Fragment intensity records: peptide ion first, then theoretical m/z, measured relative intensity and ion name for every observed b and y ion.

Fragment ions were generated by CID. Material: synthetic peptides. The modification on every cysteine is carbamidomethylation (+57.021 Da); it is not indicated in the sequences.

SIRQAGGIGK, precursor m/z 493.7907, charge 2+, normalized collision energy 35
147.113 90 y1
201.123 60 b2
204.134 380 y2
216.134 30 y5(2+)
315.682 60 y7(2+)
317.218 100 y3
335.685 20 b7(2+)
357.224 130 b3
374.240 100 y4
392.227 40 b8(2+)
393.733 120 y8(2+)
420.738 100 b9(2+)
431.261 160 y5
450.275 80 y9(2+)
485.283 989 b4
502.298 60 y6
556.320 180 b5
613.342 200 b6
630.357 130 y7
670.363 390 b7
783.447 999 b8
786.458 140 y8
840.469 629 b9

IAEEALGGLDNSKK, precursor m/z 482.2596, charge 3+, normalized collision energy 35
185.128 70 b2
409.722 30 y8(2+)
466.264 20 y9(2+)
476.283 10 y4
501.783 40 y10(2+)
566.304 50 y11(2+)
630.825 999 y12(2+)
666.344 599 y13(2+)

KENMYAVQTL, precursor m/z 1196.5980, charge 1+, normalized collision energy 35
503.228 60 b4
666.292 190 b5
694.377 30 y6
737.329 300 b6
825.417 10 y7
836.397 999 b7
939.460 10 y8
964.456 599 b8
1065.503 569 b9
1068.503 10 y9

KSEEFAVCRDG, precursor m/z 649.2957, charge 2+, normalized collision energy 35
216.134 50 b2
303.637 10 y5(2+)
311.148 20 b5(2+)
339.155 20 y6(2+)
345.177 60 b3
347.167 90 y3
396.200 10 b7(2+)
412.690 30 y7(2+)
474.219 120 b4
476.216 40 b8(2+)
477.211 60 y8(2+)
507.198 500 y4
541.732 70 y9(2+)
554.266 270 b9(2+)
585.248 220 y10(2+)
606.266 490 y5
611.780 999 b10(2+)
621.288 330 b5
677.304 569 y6
692.325 150 b6
791.393 200 b7
824.372 769 y7
951.424 70 b8
953.415 380 y8
1082.457 390 y9
1107.525 20 b9
1169.489 969 y10

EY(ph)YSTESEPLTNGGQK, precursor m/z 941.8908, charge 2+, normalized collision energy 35
332.193 10 y3
373.080 50 b2
389.214 80 y4
503.257 70 y5
536.143 50 b3
604.305 160 y6
623.175 20 b4
717.389 30 y7
724.223 30 b5
755.855 90 y14(2+)
814.442 999 y8
853.265 180 b6
877.369 40 y15(2+)
1030.516 320 y10
1069.340 270 b8
1159.559 100 y11
1260.607 80 y12
1279.477 60 b10
1347.639 100 y13
1380.524 40 b11
1494.567 50 b12
1510.702 50 y14
1736.669 10 b15

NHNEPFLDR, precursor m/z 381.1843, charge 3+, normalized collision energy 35
175.119 20 y1
202.119 120 y3(2+)
248.101 50 b4(2+)
252.109 20 b2
275.653 20 y4(2+)
290.146 250 y2
296.627 340 b5(2+)
324.179 480 y5(2+)
366.152 30 b3
370.162 549 b6(2+)
403.230 999 y3
426.704 140 b7(2+)
495.195 260 b4
550.298 210 y4
592.247 140 b5
647.351 50 y5
739.316 60 b6

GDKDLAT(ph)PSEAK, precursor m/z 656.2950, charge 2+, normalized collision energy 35
218.150 100 y2
301.151 30 b3
347.193 40 y3
416.178 160 b4
434.225 50 y4
483.202 10 b9(2+)
529.262 240 b5
531.277 999 y5
547.724 20 b10(2+)
570.271 410 y10(2+)
583.242 40 b11(2+)
600.299 370 b6
627.784 40 y11(2+)
712.291 190 y6
781.313 70 b7
783.328 210 y7
896.412 160 y8
965.398 20 b9
1011.439 210 y9
1094.440 110 b10
1165.477 50 b11